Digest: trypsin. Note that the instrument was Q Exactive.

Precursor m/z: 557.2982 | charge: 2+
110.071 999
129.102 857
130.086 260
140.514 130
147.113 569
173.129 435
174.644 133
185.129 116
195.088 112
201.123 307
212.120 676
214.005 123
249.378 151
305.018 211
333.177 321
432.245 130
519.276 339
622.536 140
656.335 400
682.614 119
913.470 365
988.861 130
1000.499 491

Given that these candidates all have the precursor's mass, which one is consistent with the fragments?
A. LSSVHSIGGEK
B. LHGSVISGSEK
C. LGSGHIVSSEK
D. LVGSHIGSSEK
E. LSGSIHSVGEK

E
Matched ions (b and y): 5 for A, 2 for B, 2 for C, 2 for D and 8 for E.

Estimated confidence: 99%
Annotated peaks:
147.11	y1
333.18	y3
432.25	y4
519.28	y5
656.34	y6
913.47	y9
1000.50	y10
201.12	b2
129.10	y1-H2O
130.09	y1-NH3
173.13	a2
110.07	imm H